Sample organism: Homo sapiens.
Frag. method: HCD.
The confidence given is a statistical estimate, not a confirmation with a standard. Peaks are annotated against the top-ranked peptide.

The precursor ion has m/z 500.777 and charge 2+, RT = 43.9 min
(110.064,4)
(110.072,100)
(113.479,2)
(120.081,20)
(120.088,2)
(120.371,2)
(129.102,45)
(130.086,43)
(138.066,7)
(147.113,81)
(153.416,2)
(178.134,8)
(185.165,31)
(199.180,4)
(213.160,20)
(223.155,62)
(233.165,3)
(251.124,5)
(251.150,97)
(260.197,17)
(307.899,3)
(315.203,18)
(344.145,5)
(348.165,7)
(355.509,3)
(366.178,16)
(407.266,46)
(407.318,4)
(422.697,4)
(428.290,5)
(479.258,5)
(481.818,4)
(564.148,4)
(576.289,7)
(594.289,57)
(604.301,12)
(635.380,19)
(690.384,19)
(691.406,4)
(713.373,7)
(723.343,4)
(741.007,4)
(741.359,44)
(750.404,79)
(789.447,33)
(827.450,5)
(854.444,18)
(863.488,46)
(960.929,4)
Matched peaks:
y1 +K	147.11
y2 +L	260.20
y3 +F	407.27
y5 +LD	635.38
y6 +D	750.40
y7 +L	863.49
b2 +HL	251.15
b3 +D	366.18
b4 +L	479.26
b5 +D	594.29
b6 +F	741.36
b7 +L	854.44
y1-H2O	129.10
y1-NH3	130.09
b3-H2O	348.17
b6-H2O	723.34
a2	223.16
internal DLD	344.15
Imm-H	110.07
Imm-F	120.08
ID: HLDLDFLK (confidence 0.99)
Modified residues: none
Calculated mass: 999.5389 Da
Bonds covered: 7 of 7
Stretches of unproven order: none
Likely interfering peptide: VLVFDIPAK, charge 2, m/z 501.30; its peaks: b2 213.16, y3 315.20, y4 428.29, y6 690.38, y7 789.45